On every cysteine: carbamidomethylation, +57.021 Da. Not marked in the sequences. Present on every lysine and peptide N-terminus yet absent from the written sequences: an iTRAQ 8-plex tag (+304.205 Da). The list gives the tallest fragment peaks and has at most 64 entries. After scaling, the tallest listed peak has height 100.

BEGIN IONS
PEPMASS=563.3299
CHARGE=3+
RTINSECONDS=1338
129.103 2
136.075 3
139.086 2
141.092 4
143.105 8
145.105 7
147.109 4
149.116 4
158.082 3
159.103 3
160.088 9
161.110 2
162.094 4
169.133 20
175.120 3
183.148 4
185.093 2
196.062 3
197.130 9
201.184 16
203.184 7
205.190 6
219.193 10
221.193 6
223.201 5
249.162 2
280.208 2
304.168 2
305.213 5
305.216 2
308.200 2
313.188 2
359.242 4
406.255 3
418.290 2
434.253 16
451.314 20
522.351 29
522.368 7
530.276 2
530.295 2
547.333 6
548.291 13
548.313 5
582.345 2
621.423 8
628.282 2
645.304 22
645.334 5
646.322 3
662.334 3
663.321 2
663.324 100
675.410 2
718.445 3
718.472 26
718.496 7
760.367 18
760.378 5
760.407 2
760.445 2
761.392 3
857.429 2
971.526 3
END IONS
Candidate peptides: {"ENDPPIPVAK": "firm, 99%"}
Monoisotopic mass: 1686.9766 Da | Mass error: -5.2 ppm | Neutral mass: 1686.968 Da
Marked peaks:
m/z 169.13: internal PV-CO
m/z 197.13: internal PV
m/z 305.21: intact tag
m/z 406.26: a1+
m/z 434.25: b1+
m/z 451.31: y1+
m/z 522.35: y2+
m/z 530.30: b2-H2O+
m/z 548.29: b2+
m/z 621.42: y3+
m/z 645.30: b3-H2O+
m/z 663.32: b3+
m/z 718.47: y4+
m/z 760.38: b4+
m/z 857.43: b5+

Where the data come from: Origin (species): Felis catus. Sample conditions: time: 7 days post-infection. Cleavage enzyme: trypsin. The measurements were made on TripleTOF 5600.